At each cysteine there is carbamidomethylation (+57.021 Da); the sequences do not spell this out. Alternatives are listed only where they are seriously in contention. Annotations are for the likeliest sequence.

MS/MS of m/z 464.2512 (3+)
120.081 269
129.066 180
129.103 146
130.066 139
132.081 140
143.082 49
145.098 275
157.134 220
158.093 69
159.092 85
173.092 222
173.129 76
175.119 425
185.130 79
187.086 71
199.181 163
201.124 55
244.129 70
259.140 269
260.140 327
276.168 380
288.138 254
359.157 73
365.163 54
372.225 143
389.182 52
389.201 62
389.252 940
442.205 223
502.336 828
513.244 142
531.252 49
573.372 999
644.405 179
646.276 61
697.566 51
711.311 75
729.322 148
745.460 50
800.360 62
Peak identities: 175.119 (y1), 276.168 (y2), 389.252 (y3), 502.336 (y4), 573.372 (y5), 644.405 (y6), 745.460 (y7), 288.138 (b2), 389.182 (b3), 531.252 (b5), 646.276 (b6), 158.093 (y1-NH3), 259.140 (y2-NH3), 372.225 (y3-NH3), 442.205 (b4-H2O), 513.244 (b5-H2O), 729.322 (b7-H2O), 800.360 (b8-H2O), 260.140 (a2), 143.082 (internal AA), 145.098 (internal TA-CO), 157.134 (internal AL-CO), 173.092 (internal TA), 185.130 (internal AL), 244.129 (internal TAA), 359.157 (internal TAAD), 159.092 (W immonium)
Best hit: TWTAADTAALITR
Est. probability: 0.99
Molecular formula: C61H99N17O20
Theoretical neutral mass: 1389.7252 Da
Precursor mass error: +4.7 ppm
Stretches of unproven order: T1-W2

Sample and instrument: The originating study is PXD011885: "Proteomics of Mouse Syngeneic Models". The sample was taken from Mus musculus. Conditions of this sample: strain: A20; tumor type: B cell lymphoma; extract: membrane-enriched fraction. Digested with trypsin. Instrument: Q Exactive, HCD.